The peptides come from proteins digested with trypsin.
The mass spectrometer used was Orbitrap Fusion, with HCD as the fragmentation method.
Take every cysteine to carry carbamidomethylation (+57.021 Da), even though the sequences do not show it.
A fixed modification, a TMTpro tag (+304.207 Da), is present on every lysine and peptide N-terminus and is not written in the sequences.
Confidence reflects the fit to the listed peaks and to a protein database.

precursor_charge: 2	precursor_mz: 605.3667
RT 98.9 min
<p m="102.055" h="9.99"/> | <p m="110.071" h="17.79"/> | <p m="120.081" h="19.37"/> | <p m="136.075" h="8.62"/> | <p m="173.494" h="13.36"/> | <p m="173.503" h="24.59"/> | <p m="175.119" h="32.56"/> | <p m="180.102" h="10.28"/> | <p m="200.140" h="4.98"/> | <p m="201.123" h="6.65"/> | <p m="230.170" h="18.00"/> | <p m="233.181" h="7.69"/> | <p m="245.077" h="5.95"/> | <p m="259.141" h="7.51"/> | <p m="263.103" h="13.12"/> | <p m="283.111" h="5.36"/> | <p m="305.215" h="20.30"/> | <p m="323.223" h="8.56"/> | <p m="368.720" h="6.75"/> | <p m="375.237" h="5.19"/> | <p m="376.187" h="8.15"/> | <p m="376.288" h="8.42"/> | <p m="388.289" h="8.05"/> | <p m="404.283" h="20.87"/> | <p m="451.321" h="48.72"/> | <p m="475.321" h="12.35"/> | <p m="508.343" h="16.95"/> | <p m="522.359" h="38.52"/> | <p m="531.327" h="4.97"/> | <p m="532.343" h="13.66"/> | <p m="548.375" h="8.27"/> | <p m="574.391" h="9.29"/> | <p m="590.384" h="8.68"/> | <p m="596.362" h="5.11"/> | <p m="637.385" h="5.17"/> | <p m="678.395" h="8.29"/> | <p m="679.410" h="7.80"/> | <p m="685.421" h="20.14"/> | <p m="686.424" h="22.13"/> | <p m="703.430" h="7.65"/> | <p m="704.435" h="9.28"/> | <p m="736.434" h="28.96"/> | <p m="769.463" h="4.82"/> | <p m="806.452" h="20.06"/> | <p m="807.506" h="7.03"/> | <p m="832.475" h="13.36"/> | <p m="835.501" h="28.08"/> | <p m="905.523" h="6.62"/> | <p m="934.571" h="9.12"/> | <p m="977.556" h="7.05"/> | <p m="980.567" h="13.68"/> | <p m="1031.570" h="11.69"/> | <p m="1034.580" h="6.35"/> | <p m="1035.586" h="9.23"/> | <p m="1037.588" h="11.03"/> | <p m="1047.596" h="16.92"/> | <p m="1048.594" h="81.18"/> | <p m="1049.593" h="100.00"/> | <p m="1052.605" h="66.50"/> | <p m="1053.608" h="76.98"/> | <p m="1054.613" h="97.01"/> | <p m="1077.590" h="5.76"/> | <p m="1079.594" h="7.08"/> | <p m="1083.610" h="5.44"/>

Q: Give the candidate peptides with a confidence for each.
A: VQFGVVTR [99%]

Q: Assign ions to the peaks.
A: 175.119 y(1), 375.237 y(3), 531.327 y(5), 678.395 y(6), 806.452 y(7), 404.283 b(1), 532.343 b(2), 679.410 b(3), 736.434 b(4), 835.501 b(5), 934.571 b(6), 259.141 y(2)-NH3, 376.288 a(1), 807.506 a(5), 596.362 p-H2O++, 120.081 imm. F, 305.215 intact tag
Probable second peptide in the scan: VAVEEVDEEGK, 3+, precursor 604.67. Ions: 451.321 y(1), 475.321 b(2), 508.343 y(2), 574.391 b(3), 637.385 y(3), 703.430 b(4), 832.475 b(5)